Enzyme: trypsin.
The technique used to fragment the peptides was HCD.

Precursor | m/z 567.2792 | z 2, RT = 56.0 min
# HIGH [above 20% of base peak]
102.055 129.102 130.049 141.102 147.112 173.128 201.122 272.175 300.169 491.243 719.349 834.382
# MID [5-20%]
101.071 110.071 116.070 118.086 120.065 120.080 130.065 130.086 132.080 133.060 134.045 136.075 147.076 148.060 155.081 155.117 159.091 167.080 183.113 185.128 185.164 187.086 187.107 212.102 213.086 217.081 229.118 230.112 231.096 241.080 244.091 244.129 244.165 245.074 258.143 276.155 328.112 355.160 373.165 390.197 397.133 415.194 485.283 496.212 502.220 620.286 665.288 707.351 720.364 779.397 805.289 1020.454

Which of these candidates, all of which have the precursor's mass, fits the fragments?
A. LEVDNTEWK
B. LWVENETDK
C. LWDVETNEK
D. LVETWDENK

The answer is C. The matched b and y ions number 2 for A, 4 for B, 10 for C and 3 for D.

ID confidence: very strong
Ions assigned: 102.055 -> immonium E; 129.102 -> y1-H2O; 130.086 -> y1-NH3; 147.112 -> y1; 159.091 -> immonium W; 258.143 -> y2-H2O; 272.175 -> a2; 276.155 -> y2; 300.169 -> b2; 373.165 -> y3-NH3; 390.197 -> y3; 415.194 -> b3; 491.243 -> y4; 502.220 -> y8-NH3^2; 620.286 -> y5; 719.349 -> y6; 834.382 -> y7; 1020.454 -> y8